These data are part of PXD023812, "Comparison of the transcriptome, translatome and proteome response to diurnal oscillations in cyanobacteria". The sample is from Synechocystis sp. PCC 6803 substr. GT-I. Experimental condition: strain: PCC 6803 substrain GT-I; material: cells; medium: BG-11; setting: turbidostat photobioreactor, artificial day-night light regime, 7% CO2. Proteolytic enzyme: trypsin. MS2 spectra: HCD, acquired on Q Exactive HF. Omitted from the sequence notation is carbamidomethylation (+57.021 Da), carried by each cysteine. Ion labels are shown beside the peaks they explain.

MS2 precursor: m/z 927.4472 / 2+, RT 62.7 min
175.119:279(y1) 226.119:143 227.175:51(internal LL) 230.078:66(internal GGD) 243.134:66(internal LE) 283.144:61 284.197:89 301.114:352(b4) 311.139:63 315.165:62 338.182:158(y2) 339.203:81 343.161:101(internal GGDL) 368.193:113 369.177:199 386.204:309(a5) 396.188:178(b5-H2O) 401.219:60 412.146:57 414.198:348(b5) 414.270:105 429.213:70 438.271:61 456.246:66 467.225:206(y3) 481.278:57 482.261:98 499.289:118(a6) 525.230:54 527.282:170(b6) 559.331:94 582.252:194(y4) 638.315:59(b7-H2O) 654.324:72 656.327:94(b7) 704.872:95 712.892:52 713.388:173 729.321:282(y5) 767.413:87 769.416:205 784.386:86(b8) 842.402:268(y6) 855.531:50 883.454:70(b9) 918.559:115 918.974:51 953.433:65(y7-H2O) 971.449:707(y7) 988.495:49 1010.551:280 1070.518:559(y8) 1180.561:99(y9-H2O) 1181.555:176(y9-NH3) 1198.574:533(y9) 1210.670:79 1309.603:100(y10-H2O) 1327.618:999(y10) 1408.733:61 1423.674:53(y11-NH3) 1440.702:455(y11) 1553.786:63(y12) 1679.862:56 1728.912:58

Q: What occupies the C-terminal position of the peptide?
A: R (arginine).

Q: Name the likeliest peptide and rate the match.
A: AGGDLLEQVELFDEYR
Probability: 0.99
Also possible: none